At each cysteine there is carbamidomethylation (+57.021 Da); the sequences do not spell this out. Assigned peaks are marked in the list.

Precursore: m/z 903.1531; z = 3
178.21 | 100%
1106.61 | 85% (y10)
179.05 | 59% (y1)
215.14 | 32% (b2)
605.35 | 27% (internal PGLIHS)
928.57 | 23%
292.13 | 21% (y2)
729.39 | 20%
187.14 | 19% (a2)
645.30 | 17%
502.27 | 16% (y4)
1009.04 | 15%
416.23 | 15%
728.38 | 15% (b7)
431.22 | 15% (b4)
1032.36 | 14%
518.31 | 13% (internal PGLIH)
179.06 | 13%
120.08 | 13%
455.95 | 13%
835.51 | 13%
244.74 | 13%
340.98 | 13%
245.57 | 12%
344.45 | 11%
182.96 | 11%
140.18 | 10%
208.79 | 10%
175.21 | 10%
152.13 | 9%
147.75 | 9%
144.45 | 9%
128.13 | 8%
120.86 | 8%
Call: ITTDPTVLATTLNM(+15.99)LPGLIHSPLIC - high
Modifications: oxidation on M14 | Error: +1.4 ppm | Intensity explained: 44% | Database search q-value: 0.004 | From protein: Histone-lysine N-methyltransferase SETD5 (SETD5, Q9C0A6) | Residues: 725-749 | Species: Homo sapiens | Specificity: one end was not made by the enzyme | Residues the ladder does not order: I1-T2, T3-D4, P5-V7, L8-L15, P16-S21, P22-L23

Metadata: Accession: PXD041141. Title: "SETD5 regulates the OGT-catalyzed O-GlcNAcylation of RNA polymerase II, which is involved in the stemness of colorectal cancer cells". The sample was taken from Homo sapiens. The study asks how SETD5 drives stemness of colorectal cancer cells and whether it mediates OGT-catalyzed O-GlcNAcylation of RNA polymerase II. For mass spectrometry, Flag-tagged SETD5 was expressed in HEK293T cells together with OGT under OGA inhibitor (Thiamet-G) treatment, immunoprecipitated, and gel-digested to map its O-GlcNAcylation sites. The sample: material: cells; genotype: overexpression of Flag-tagged SETD5 and OGT; treatment: Thiamet-G (OGA inhibitor); extract: anti-FLAG immunoprecipitation, SETD5 gel band in-gel tryptic digest. Protein cleavage by trypsin. The measurements used Orbitrap Fusion Lumos as the mass spectrometer and HCD for fragmentation.